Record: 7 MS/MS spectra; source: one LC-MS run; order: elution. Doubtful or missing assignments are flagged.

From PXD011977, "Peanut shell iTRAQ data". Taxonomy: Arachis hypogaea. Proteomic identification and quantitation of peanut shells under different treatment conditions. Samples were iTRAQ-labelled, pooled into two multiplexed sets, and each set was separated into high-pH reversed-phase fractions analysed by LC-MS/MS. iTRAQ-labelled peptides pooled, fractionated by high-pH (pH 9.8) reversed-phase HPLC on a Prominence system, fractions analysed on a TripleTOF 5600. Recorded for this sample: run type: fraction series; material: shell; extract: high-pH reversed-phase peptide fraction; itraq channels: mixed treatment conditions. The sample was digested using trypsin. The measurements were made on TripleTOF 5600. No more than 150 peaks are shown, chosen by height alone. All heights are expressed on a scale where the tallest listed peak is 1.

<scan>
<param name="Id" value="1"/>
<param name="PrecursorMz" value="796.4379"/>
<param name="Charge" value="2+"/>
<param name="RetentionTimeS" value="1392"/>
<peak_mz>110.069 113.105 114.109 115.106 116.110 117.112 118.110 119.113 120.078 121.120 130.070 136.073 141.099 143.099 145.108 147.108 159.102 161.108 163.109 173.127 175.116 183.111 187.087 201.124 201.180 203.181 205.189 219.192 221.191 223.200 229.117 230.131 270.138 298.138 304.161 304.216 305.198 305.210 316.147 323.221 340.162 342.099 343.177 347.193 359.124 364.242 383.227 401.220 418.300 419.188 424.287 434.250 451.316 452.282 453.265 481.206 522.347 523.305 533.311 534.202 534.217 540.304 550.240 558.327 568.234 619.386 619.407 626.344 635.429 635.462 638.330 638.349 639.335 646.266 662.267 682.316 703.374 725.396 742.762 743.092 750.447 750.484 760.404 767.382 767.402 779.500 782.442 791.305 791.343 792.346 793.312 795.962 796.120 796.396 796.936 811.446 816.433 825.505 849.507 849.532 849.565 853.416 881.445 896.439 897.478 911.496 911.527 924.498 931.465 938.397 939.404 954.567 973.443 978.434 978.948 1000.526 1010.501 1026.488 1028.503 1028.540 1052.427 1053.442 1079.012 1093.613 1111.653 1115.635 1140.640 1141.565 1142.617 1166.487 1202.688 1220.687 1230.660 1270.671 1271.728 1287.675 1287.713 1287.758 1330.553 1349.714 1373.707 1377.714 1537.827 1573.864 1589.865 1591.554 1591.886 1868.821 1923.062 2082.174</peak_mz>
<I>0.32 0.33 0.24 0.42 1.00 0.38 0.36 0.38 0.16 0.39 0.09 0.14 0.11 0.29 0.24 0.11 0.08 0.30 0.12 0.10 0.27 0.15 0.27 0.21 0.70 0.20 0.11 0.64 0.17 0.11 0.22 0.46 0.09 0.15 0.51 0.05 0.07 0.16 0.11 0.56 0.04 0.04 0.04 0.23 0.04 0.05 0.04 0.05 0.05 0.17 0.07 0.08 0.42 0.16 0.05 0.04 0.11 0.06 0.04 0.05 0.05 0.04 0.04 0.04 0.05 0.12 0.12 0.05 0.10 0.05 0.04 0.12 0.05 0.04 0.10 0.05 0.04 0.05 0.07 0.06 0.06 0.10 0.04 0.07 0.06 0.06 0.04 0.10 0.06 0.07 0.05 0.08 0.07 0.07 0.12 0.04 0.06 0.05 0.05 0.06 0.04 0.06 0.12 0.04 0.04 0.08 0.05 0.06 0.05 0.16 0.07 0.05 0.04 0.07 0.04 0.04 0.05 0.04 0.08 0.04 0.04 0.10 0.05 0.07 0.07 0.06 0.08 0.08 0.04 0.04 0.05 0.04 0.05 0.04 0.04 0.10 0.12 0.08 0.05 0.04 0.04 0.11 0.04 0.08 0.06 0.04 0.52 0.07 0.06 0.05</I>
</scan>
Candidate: (itraq8)-FADENFIK(itraq8)
Conf.: 0.90
Observed mass: 1590.861 Da
Peaks accounted for: 113.105: reporter ion, 114.109: reporter ion, 115.106: reporter ion, 116.110: reporter ion, 117.112: reporter ion, 118.110: reporter ion, 119.113: reporter ion, 121.120: reporter ion, 424.287: a1, 451.316: y1, 452.282: b1, 638.349: b3, 767.382: b4, 825.505: y4, 881.445: b5, 954.567: y5, 1010.501: b6-H2O, 1028.503: b6, 1140.640: y7, 1141.565: b7

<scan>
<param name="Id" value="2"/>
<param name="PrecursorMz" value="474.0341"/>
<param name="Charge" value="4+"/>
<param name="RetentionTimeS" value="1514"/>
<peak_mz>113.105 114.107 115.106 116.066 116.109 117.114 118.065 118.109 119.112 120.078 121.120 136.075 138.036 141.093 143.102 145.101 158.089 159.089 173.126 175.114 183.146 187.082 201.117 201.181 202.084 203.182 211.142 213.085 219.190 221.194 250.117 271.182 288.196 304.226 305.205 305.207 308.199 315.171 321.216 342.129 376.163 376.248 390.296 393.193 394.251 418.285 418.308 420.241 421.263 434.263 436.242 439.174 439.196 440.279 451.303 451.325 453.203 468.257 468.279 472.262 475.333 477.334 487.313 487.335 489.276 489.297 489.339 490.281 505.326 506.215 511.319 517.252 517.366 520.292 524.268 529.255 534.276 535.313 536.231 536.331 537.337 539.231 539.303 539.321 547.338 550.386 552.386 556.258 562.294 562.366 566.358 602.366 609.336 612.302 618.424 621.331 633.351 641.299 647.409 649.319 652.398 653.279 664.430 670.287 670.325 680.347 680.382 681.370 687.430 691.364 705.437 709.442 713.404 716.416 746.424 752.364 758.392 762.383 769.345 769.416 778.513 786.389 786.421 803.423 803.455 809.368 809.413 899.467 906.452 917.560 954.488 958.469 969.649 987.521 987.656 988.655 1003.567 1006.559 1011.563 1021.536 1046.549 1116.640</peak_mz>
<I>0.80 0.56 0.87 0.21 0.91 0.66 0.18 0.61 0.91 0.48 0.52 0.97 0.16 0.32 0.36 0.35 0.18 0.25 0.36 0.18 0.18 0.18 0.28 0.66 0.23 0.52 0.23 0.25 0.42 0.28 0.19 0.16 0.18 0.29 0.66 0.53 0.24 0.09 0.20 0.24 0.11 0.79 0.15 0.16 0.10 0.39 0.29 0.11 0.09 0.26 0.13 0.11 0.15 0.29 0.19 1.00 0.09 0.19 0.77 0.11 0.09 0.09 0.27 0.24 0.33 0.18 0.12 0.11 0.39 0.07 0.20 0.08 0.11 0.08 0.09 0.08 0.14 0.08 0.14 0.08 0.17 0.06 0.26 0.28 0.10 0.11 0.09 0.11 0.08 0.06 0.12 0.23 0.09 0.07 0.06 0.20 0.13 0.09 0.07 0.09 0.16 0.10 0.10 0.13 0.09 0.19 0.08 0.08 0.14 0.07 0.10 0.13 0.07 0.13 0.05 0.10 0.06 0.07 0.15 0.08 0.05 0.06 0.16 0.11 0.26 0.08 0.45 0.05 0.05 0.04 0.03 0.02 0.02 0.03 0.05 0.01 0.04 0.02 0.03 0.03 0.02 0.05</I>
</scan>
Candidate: (itraq8)-YPDEPPLLNVK(itraq8)
Conf.: 0.98
Observed mass: 1892.107 Da
Peaks accounted for: 113.105: reporter ion, 114.107: reporter ion, 115.106: reporter ion, 116.109: reporter ion, 117.114: reporter ion, 118.109: reporter ion, 119.112: reporter ion, 121.120: reporter ion, 136.075: Y immonium, 440.279: a1, 451.325: y1, 468.279: b1, 537.337: a2, 550.386: y2, 647.409: y3-NH3, 664.430: y3, 680.347: b3, 809.413: b4, 906.452: b5, 987.656: y6, 988.655: y6 isotope

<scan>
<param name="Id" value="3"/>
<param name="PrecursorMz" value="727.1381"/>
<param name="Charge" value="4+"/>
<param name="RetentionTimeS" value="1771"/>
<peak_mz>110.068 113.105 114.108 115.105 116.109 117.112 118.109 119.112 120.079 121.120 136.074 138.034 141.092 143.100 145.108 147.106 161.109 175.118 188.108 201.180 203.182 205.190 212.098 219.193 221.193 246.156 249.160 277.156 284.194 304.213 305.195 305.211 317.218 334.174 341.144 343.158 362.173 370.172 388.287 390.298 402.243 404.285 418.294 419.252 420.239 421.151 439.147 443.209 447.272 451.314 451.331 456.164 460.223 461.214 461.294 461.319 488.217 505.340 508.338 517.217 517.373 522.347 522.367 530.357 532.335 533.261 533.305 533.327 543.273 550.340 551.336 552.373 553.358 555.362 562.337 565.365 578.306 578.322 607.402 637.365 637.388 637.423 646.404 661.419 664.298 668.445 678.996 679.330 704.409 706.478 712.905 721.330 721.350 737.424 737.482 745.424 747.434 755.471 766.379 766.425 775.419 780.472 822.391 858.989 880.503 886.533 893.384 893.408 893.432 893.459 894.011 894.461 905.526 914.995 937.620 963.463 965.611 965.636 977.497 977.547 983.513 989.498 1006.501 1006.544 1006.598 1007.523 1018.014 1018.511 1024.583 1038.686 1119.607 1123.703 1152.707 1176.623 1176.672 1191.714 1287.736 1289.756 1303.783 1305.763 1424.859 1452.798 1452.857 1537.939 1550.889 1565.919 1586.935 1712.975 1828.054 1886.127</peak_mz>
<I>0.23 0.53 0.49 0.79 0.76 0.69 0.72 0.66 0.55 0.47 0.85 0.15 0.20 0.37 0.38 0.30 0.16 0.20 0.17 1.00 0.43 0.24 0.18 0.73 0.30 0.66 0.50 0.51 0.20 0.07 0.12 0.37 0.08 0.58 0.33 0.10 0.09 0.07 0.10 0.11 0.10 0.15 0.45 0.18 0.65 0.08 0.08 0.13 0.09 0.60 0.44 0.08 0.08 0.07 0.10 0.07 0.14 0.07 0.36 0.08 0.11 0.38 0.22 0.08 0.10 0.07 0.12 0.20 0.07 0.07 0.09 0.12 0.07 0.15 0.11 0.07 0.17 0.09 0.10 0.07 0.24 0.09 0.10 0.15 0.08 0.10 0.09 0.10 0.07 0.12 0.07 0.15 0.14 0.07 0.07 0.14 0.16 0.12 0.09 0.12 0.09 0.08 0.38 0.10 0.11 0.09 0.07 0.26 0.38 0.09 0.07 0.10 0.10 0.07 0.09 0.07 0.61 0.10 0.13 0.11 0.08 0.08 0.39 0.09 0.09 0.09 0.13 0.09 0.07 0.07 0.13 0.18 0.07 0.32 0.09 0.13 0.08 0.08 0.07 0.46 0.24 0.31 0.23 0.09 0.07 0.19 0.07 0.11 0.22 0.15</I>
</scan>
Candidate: (itraq8)-DLK(itraq8)PENFLFDTPNEDAK(itraq8)
Conf.: 0.99
Observed mass: 2904.523 Da
Peaks accounted for: 113.105: reporter ion, 114.108: reporter ion, 115.105: reporter ion, 116.109: reporter ion, 117.112: reporter ion, 118.109: reporter ion, 119.112: reporter ion, 121.120: reporter ion, 305.211: intact tag, 420.239: b1, 451.314: y1, 522.347: y2, 533.327: b2, 637.388: y3, 766.425: y4, 937.620: a3, 965.636: b3, 1191.714: b5, 1287.736: b6-H2O, 1305.763: b6, 1452.857: b7, 1565.919: b8, 1712.975: b9

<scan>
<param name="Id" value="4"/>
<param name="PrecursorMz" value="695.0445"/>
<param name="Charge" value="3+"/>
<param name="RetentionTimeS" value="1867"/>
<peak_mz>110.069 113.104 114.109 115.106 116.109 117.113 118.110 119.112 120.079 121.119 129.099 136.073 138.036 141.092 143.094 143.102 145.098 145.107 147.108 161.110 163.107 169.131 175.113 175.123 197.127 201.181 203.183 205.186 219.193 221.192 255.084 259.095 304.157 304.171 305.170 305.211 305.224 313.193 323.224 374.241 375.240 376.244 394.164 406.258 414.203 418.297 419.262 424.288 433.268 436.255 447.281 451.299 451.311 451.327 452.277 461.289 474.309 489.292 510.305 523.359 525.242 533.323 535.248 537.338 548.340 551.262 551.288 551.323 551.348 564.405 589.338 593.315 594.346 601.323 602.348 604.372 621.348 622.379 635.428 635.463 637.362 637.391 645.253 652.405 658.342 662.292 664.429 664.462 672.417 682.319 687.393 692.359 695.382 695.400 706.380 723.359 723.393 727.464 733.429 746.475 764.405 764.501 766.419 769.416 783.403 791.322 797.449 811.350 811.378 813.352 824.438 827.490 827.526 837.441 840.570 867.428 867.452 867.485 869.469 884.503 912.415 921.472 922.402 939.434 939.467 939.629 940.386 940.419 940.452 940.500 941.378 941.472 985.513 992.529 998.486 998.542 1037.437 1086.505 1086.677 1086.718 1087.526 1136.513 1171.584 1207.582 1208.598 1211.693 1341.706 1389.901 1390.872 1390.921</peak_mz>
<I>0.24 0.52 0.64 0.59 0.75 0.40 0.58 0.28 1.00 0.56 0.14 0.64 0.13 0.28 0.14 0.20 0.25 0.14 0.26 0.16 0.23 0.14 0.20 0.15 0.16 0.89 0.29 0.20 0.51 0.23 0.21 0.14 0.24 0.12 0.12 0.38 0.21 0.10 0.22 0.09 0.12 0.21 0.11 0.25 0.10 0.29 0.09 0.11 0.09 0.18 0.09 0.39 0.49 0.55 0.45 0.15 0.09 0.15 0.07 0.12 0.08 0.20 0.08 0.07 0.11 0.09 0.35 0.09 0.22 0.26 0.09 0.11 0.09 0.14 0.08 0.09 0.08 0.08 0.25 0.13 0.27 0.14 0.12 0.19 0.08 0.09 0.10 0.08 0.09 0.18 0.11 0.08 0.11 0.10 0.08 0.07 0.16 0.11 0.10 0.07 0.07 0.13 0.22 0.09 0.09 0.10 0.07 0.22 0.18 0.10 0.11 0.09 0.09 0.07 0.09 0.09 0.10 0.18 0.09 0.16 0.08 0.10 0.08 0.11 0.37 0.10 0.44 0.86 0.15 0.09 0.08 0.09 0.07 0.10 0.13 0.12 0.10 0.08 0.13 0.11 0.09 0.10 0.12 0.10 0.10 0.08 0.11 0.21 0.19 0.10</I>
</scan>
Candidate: (itraq8)-MDMEEPVALQAIK(itraq8)
Conf.: 0.99
Observed mass: 2082.112 Da
Peaks accounted for: 113.104: reporter ion, 114.109: reporter ion, 115.106: reporter ion, 116.109: reporter ion, 117.113: reporter ion, 118.110: reporter ion, 119.112: reporter ion, 121.119: reporter ion, 305.211: intact tag, 436.255: b1, 451.311: y1, 474.309: y6^2, 551.288: b2, 564.405: y2, 635.428: y3, 682.319: b3, 746.475: y4-NH3, 811.350: b4, 824.438: y12^2, 922.402: b5-H2O, 940.419: b5, 1037.437: b6, 1136.513: b7, 1207.582: b8

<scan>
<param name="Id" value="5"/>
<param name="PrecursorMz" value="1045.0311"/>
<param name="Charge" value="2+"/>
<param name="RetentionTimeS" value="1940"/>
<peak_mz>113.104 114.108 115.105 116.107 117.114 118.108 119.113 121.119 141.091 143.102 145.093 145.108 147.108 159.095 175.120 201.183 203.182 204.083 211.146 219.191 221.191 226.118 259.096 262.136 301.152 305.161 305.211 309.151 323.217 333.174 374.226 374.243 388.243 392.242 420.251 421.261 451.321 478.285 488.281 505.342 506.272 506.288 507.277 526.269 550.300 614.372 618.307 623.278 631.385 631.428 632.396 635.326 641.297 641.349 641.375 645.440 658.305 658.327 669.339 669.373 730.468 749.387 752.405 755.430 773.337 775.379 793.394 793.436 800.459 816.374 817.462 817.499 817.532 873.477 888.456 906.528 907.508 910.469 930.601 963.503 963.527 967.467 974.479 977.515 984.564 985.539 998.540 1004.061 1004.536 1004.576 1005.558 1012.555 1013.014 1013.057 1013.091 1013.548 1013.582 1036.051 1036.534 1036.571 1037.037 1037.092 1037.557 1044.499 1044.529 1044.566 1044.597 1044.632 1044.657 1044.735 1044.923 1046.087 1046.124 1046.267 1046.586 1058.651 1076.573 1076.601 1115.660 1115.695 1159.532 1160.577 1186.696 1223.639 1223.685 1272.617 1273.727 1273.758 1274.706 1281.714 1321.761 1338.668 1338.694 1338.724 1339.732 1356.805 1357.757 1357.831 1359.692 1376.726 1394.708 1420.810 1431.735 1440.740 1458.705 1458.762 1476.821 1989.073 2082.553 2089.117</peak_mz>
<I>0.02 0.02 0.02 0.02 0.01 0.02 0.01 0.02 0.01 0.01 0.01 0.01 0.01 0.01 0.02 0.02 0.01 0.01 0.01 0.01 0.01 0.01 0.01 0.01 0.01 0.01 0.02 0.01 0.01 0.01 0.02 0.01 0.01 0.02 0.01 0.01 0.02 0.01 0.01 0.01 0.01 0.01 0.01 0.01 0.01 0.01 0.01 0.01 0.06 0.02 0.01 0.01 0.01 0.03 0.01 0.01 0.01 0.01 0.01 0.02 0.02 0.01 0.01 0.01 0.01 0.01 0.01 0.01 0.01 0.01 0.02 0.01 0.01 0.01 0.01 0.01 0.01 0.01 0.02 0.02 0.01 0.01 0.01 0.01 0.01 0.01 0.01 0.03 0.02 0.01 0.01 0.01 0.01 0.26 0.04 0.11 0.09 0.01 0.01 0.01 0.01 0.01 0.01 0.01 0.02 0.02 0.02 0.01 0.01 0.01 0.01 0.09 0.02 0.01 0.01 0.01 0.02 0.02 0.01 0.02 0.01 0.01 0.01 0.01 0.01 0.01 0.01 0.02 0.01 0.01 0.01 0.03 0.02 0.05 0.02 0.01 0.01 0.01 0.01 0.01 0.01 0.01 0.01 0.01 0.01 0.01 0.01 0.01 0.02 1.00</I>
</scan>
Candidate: (itraq8)-SNYM(ox)SAGQISVPIVFR
Conf.: 0.90
Observed mass: 2088.048 Da
Peaks accounted for: 113.104: reporter ion, 114.108: reporter ion, 115.105: reporter ion, 116.107: reporter ion, 117.114: reporter ion, 118.108: reporter ion, 119.113: reporter ion, 121.119: reporter ion, 175.120: y1, 305.161: y2-NH3, 305.211: intact tag, 392.242: b1, 421.261: y3, 478.285: a2, 488.281: b2-H2O, 506.288: b2, 614.372: y5-NH3, 631.385: y5, 641.349: a3, 669.339: b3, 730.468: y6, 800.459: y7-NH3, 816.374: b4, 817.499: y7, 1013.057: prec-CH4SO^2, 1036.051: prec-H2O^2, 1036.534: prec-NH3^2, 1037.037: prec-NH3^2 isotope, 1058.651: y9, 1115.660: y10, 1159.532: b8, 1186.696: y11, 1272.617: b9, 1273.727: y12, 1458.705: b11, 2089.117: prec

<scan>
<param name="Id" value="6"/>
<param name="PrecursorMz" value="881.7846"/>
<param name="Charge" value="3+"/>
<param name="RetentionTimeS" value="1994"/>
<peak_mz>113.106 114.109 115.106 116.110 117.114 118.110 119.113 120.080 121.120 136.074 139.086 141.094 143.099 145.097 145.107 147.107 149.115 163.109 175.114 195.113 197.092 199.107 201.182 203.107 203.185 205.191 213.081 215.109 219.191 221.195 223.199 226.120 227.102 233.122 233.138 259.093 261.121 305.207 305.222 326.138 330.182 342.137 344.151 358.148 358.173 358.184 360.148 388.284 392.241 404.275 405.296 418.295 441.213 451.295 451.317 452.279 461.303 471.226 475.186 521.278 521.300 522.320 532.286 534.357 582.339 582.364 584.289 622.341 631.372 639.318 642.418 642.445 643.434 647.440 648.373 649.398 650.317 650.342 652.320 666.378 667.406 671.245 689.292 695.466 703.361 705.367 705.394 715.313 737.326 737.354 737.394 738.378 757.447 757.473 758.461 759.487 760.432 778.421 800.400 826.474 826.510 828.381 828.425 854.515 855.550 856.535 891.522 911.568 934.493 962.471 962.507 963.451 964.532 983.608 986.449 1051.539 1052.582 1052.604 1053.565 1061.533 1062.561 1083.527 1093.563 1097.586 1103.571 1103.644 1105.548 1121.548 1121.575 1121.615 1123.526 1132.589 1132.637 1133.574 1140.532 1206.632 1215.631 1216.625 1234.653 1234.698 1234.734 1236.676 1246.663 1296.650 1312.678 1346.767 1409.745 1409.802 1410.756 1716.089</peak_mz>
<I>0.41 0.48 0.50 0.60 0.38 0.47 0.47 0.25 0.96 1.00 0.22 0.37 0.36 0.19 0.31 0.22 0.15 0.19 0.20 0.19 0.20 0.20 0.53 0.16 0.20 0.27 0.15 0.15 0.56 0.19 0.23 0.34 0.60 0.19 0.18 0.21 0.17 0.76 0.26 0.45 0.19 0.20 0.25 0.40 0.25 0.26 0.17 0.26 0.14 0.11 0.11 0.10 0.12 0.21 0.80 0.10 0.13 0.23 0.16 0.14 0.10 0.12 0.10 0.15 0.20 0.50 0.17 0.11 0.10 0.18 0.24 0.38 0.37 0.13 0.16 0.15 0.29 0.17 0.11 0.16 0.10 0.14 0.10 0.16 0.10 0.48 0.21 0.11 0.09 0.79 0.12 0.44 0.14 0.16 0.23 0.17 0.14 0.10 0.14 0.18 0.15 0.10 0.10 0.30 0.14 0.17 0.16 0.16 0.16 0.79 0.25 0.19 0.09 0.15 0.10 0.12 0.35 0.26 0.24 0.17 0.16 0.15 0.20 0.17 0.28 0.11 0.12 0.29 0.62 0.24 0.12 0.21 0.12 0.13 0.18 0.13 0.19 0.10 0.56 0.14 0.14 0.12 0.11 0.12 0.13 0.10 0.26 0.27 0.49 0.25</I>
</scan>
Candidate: (ac)-ATEEDTK(itraq8)LPPYPEMIMK(itraq8)
Conf.: 0.99
Observed mass: 2642.332 Da
Peaks accounted for: 113.106: reporter ion, 114.109: reporter ion, 115.106: reporter ion, 116.110: reporter ion, 117.114: reporter ion, 118.110: reporter ion, 119.113: reporter ion, 121.120: reporter ion, 136.074: Y immonium, 197.092: b2-H2O, 326.138: b3-H2O, 344.151: b3, 451.317: y1, 471.226: internal PEMI, 582.364: y2, 647.440: internal TK(itraq8)L, 671.245: b6-H2O, 705.367: y9^2, 715.313: internal PPYPEM, 778.421: internal EDTK(itraq8), 826.474: y4, 1052.582: y6, 1093.563: a7, 1103.571: b7-H2O, 1121.575: b7, 1206.632: y15-NH3^2, 1215.631: y7, 1216.625: y7 isotope, 1234.653: b8, 1312.678: y8, 1409.745: y9, 1410.756: b10-H2O

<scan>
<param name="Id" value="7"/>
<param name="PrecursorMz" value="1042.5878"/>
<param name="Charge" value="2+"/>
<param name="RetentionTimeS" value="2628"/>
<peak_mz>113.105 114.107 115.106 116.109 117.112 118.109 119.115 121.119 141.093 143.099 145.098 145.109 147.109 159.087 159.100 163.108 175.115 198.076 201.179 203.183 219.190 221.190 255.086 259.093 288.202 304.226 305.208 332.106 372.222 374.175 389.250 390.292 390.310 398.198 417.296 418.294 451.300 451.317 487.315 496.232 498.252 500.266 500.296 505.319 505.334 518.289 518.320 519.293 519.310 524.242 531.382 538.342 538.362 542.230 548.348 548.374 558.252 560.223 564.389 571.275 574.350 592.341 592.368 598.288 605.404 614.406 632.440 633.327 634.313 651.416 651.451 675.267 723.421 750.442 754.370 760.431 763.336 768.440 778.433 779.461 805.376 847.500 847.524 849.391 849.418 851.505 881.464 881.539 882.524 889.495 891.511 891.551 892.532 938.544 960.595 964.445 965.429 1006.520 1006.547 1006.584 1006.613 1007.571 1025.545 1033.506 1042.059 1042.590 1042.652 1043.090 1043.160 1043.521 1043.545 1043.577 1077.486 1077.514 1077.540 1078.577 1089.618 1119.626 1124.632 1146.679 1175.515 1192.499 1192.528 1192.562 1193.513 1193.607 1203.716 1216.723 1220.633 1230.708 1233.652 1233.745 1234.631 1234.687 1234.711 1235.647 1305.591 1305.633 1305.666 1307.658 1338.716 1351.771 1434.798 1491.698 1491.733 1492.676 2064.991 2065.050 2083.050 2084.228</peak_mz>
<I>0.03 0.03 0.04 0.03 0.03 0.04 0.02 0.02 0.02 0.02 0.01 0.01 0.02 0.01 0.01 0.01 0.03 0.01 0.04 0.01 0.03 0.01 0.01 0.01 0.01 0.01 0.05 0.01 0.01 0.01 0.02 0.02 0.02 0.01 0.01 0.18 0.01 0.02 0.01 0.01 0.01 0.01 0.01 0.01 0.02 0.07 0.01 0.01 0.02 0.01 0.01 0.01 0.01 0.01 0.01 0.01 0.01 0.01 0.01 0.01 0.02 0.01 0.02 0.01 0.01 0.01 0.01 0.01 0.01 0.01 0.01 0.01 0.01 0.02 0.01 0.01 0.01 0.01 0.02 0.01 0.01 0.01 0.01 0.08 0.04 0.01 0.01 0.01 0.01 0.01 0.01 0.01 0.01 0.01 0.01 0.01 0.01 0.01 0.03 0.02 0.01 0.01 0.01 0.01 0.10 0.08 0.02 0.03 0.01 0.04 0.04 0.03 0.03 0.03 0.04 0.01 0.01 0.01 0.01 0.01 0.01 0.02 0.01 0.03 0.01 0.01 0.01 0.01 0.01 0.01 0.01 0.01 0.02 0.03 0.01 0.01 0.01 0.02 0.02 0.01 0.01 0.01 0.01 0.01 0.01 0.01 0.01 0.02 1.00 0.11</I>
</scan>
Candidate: (itraq8)-ILTTNLWSAELSK(itraq8)
Conf.: 0.60
Competing matches: (itraq8)-IITTNIWSAELSK(itraq8), probability 0.30
These differ only by I and L, which have the same mass.
Observed mass: 2083.161 Da
Peaks accounted for, taking the likeliest candidate: 113.105: reporter ion, 114.107: reporter ion, 115.106: reporter ion, 116.109: reporter ion, 117.112: reporter ion, 118.109: reporter ion, 119.115: reporter ion, 121.119: reporter ion, 418.294: b1, 451.317: y1, 531.382: b2, 538.342: y2, 614.406: b3-H2O, 632.440: b3, 847.524: b5, 851.505: y5, 938.544: y6, 960.595: b6, 1124.632: y7, 1146.679: b7, 1351.771: y9, 1434.798: y10-H2O, 2084.228: prec
Further peaks fit a co-eluting peptide: (itraq8)-ISSWIDLDSEDETIR [z=2] - 288.202: y2, 389.250: y3, 849.391: y7, 1006.547: b6, 1192.528: y10, 1491.698: y12